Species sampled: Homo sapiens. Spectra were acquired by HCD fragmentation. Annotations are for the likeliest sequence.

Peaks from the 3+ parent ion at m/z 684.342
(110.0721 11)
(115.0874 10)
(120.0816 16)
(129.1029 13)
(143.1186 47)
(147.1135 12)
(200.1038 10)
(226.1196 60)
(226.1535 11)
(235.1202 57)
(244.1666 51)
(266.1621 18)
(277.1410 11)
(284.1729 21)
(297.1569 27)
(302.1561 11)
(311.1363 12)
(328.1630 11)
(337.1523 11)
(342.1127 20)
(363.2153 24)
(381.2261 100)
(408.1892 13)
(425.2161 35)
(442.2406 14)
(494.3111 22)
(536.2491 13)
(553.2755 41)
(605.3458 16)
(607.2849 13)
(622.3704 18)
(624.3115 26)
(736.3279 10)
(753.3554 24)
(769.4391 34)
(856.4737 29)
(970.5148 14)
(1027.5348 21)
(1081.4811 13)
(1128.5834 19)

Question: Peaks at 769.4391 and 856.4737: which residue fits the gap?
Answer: Between the peaks lies a gap of 87.0346, matching serine (S), for which the residue mass is 87.0320.

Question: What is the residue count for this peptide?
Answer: 19 residues.

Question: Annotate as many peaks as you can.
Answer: 147.1135 = y1, 284.1729 = y2, 381.2261 = y3, 494.3111 = y4, 622.3704 = y5, 769.4391 = y6, 856.4737 = y7, 970.5148 = y8, 1027.5348 = y9, 1128.5834 = y10, 129.1029 = y1-H2O, 266.1621 = y2-H2O, 363.2153 = y3-H2O, 605.3458 = y5-NH3, 143.1186 = a2, 200.1038 = int QA, 226.1196 = int PQ, 235.1202 = int PH, 297.1569 = int PQA, 328.1630 = int QAQ, 425.2161 = int PQAQ, 553.2755 = int PQAQQ, 624.3115 = int PQAQQA, 110.0721 = imm(H), 120.0816 = imm(F)

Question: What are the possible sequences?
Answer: GIPQAQQAETGNSFQLPHK - fairly high